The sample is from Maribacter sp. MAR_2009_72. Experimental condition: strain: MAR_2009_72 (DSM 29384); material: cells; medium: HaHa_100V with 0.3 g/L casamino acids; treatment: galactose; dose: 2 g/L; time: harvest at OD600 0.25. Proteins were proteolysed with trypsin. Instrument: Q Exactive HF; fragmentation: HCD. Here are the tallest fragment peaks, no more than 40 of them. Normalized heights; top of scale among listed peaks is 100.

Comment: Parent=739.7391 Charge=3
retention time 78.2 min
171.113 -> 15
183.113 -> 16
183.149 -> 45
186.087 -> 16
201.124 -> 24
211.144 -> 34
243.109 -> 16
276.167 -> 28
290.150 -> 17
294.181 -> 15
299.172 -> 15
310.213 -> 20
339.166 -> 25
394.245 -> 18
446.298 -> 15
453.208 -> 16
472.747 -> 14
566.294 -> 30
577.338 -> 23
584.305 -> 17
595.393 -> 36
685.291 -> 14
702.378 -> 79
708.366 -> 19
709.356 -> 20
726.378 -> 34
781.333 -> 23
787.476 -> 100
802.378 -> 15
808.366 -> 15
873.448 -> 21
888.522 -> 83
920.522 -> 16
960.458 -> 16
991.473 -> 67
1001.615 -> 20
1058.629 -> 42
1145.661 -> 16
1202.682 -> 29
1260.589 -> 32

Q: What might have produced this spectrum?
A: EVQNIAAFAAGSGITPIMSIVK
Estimated confidence: 99%

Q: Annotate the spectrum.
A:
171.113  int GI
183.149  int PI-CO
201.124  a2
211.144  int PI
243.109  int QN
290.150  int AAF
299.172  int NIA
339.166  b3-H2O
394.245  y7^2
446.298  y4
453.208  b4-H2O
566.294  b5-H2O
577.338  y5
584.305  b5
708.366  b7-H2O
709.356  b7-NH3
726.378  b7
787.476  y7
873.448  b8
888.522  y8
1001.615  y9
1058.629  y10
1145.661  y11
1202.682  y12

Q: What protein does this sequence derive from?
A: Ring-1,2-phenylacetyl-CoA epoxidase subunit PaaE (SAMN05192540_1201, A0A1H4L7B3, Maribacter dokdonensis), residues 110 to 131 (other genes whose proteins hold it: 1).

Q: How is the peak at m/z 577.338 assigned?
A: The identity of the m/z 577.338 peak is y5: the last 5 residues (MSIVK), charge 1+.

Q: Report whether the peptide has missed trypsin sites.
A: No site was missed.